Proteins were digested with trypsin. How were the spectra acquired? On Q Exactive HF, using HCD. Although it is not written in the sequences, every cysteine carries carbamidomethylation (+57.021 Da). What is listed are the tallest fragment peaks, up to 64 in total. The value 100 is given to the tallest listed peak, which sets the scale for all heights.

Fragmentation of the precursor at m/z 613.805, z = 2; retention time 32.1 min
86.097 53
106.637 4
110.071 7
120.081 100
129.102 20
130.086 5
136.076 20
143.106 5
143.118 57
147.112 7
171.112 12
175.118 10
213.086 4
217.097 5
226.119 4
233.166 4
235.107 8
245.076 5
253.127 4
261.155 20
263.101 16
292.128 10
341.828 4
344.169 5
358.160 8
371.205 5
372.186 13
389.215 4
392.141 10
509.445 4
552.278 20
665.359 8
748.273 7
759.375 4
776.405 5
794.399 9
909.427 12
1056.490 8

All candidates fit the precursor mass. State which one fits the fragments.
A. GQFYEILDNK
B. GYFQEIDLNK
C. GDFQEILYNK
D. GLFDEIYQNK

The answer is D.

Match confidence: 99%
Fragment matches: {"147.11": "y1", "261.16": "y2", "389.22": "y3", "552.28": "y4", "665.36": "y5", "794.40": "y6", "909.43": "y7", "1056.49": "y8", "171.11": "b2", "129.10": "y1-H2O", "130.09": "y1-NH3", "371.21": "y3-H2O", "372.19": "y3-NH3", "776.41": "y6-H2O", "143.12": "a2", "235.11": "FD-CO internal", "245.08": "DE internal", "263.10": "FD internal", "292.13": "YQ internal", "358.16": "DEI internal", "392.14": "FDE internal", "86.10": "imm(L/I)", "120.08": "imm(F)", "136.08": "imm(Y)"}